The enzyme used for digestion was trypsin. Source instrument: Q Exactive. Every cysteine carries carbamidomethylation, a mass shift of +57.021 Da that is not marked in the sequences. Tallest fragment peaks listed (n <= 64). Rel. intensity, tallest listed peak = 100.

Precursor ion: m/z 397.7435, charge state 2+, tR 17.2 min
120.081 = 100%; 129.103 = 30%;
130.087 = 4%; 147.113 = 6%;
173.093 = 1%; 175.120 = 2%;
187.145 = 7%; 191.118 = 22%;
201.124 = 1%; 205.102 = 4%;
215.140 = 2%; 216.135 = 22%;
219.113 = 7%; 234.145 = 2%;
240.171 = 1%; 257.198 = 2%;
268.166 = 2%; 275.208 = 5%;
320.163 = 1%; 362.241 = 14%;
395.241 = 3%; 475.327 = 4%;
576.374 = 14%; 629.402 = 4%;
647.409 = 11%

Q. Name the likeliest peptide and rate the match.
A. FATISKK
Conf.: near certain

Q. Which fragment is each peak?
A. [(120.081, "immonium F"), (129.103, "y1-H2O"), (216.135, "int. SK"), (191.118, "a2"), (576.374, "y5"), (362.241, "y3"), (647.409, "y6"), (219.113, "b2"), (187.145, "int. TI-CO"), (147.113, "y1"), (275.208, "y2"), (130.087, "y1-NH3"), (475.327, "y4"), (629.402, "y6-H2O"), (215.140, "int. TI"), (257.198, "y2-H2O"), (320.163, "b3"), (173.093, "int. AT"), (201.124, "int. IS")]

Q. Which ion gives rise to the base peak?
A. The peak at m/z 120.081 comes from immonium F, that is, the immonium ion of phenylalanine.

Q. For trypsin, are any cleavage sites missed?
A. Missed after K6; count 1.

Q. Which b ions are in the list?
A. b2 and b3.